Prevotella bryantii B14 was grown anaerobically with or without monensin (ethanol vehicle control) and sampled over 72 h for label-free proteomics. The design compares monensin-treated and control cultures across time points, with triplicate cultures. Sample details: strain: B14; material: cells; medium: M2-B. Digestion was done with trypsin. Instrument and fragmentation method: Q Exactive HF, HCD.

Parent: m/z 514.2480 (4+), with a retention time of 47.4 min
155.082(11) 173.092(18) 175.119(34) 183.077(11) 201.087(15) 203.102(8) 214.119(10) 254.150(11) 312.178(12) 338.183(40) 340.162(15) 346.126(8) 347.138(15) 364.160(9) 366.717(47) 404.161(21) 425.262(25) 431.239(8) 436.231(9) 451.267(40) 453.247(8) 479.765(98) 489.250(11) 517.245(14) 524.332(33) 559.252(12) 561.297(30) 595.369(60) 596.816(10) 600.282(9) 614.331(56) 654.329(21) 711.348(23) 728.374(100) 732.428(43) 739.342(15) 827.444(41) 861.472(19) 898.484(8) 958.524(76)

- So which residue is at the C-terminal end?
  Arginine (R)

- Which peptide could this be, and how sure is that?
  M[+15.9949]AQGLTEDAYPEHAVIHR (almost certain)

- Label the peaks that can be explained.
  155.082,b2-CH4SO+
175.119,y1+
312.178,y2+
340.162,b4-CH4SO+
346.126,int. TED
347.138,b3+
364.160,int. PEH
366.717,y6++
404.161,b4+
425.262,y3+
431.239,y7++
453.247,b5-CH4SO+
479.765,y8++
489.250,a5+
517.245,b5+
524.332,y4+
561.297,y9++
595.369,y5+
596.816,y10++
600.282,b6-H2O+
654.329,y11++
732.428,y6+
861.472,y7+
958.524,y8+

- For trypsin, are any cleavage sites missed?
  There are none.

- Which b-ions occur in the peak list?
  b3, b4 and b5.

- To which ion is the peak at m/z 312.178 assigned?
  m/z 312.178 = y2+; the last 2 residues (HR), charge 1+.

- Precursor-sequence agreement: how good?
  -2.8 ppm, based on a calculated m/z of 514.2495.